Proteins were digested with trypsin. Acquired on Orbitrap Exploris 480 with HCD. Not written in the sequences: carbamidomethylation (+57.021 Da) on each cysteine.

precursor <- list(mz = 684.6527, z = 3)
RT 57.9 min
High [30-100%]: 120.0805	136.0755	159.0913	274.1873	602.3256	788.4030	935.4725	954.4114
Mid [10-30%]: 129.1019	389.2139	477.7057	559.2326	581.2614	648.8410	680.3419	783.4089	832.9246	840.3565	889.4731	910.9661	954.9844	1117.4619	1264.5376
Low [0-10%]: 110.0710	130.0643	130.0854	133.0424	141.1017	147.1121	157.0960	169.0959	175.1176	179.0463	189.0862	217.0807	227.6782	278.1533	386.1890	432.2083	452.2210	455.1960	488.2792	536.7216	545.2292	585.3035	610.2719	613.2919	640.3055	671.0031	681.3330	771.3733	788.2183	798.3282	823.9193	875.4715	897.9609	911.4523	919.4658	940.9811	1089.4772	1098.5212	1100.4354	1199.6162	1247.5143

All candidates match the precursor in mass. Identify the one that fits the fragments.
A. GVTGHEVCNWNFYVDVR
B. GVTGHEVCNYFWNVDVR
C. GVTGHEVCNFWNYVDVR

Option B: GVTGHEVCNYFWNVDVR.

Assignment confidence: 99%
Ions assigned:
ion	m/z
y(1)	175.1176
y(2)	274.1873
y(3)	389.2139
y(4)	488.2792
y(5)	602.3256
y(6)	788.4030
y(7)	935.4725
y(8)	1098.5212
b(2)	157.0960
b(5)	452.2210
b(6)	581.2614
b(7)	680.3419
b(8)	840.3565
b(9)	954.4114
b(9)^2	477.7057
b(10)	1117.4619
b(10)^2	559.2326
b(11)	1264.5376
y(5)-NH3	585.3035
y(6)-NH3	771.3733
y(6)-NH3^2	386.1890
b(10)-NH3	1100.4354
b(11)-NH3	1247.5143
a(2)	129.1019
a(10)	1089.4772
Imm-H	110.0710
Imm-F	120.0805
Imm-C(cam)	133.0424
Imm-Y	136.0755
Imm-W	159.0913